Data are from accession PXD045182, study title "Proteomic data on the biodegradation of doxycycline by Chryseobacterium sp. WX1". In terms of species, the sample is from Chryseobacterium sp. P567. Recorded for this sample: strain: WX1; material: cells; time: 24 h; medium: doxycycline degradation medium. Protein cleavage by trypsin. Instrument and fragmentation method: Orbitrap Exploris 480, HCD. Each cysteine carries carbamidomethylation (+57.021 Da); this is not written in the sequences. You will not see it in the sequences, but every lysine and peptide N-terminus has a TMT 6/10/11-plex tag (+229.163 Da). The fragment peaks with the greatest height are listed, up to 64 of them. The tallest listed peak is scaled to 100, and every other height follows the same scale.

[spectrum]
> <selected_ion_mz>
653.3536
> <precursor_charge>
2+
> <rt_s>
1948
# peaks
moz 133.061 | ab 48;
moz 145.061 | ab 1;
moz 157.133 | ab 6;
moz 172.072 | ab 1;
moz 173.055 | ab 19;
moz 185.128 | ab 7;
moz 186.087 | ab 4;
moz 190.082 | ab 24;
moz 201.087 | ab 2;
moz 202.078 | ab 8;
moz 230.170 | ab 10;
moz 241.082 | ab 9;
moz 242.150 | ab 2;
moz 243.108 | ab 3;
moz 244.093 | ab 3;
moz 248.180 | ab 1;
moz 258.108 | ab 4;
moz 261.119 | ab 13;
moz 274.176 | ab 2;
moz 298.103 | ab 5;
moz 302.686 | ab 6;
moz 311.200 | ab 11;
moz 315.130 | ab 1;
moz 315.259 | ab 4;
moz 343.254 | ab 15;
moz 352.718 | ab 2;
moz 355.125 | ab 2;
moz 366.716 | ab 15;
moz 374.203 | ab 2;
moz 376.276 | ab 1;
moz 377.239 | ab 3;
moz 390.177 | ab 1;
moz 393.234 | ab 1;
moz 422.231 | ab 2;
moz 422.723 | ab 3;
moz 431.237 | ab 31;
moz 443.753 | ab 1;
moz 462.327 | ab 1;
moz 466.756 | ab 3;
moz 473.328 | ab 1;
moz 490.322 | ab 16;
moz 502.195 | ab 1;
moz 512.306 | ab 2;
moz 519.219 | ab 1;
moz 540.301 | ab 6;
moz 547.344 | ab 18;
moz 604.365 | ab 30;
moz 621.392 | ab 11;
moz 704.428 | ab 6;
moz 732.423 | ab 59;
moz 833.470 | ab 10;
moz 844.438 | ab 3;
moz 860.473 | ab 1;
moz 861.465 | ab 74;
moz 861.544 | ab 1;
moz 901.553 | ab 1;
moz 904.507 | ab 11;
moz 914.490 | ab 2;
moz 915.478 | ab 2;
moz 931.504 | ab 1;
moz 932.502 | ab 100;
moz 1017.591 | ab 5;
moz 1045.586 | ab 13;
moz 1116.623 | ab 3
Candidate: IFGGQEAIAGN
Confidence: firm
Mods: only the fixed ones; Chemical formula: C55[13C]4H93N14[15N]O18; Monoisotopic mass: 1304.6928 Da; Bonds covered: 10 of 10; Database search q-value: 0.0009; Cleavage: one end was not made by the enzyme; Stretches of unproven order: none
Assigned peaks:
* 133.061 = y1+
* 157.133 = int. AI-CO
* 172.072 = y2-H2O+
* 173.055 = y2-NH3+
* 185.128 = int. AI
* 186.087 = int. GQ
* 190.082 = y2+
* 201.087 = int. EA
* 230.170 = intact tag
* 242.150 = int. IAG
* 243.108 = y3-H2O+
* 244.093 = y3-NH3+
* 258.108 = int. QE
* 261.119 = y3+
* 315.130 = int. GQE
* 315.259 = a1+
* 343.254 = b1+
* 374.203 = y4+
* 390.177 = int. FGGQ
* 462.327 = a2+
* 490.322 = b2+
* 547.344 = b3+
* 604.365 = b4+
* 704.428 = a5+
* 732.423 = b5+
* 833.470 = a6+
* 844.438 = b6-NH3+
* 861.465 = b6+
* 904.507 = a7+
* 914.490 = b7-H2O+
* 915.478 = b7-NH3+
* 932.502 = b7+
* 1017.591 = a8+
* 1045.586 = b8+
* 1116.623 = b9+